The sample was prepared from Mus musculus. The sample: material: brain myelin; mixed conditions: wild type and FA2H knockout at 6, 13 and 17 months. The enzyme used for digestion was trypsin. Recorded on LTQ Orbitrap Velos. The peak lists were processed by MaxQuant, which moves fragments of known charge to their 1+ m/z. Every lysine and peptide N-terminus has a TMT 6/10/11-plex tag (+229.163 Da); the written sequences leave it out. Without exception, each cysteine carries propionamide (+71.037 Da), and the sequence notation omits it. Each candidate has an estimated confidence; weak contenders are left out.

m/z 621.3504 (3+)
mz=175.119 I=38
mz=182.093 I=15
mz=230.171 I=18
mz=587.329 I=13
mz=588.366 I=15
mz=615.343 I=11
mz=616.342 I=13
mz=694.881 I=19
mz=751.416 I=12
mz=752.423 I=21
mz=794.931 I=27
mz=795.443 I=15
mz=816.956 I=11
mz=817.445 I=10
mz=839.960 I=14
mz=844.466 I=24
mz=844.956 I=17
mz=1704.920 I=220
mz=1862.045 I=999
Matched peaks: 175.12 is y1 | 230.17 is whole tag | 587.33 is b6^2 | 615.34 is prec-18^3 | 694.88 is b9^2 | 751.42 is b10^2 | 752.42 is y12^2 | 794.93 is b11^2 | 844.47 is b12^2 | 1862.05 is prec
Candidates:
- EQAEKEGSALSVR [good, 90%]
Modifications: only the fixed ones
Precursor mass error: -0.9 ppm
Intensity explained: 78%
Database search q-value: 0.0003
Source protein: ATP-sensitive inward rectifier potassium channel 10 (Kcnj10, Q9JM63)
Location: 363-375
Neutral mass: 1861.029 Da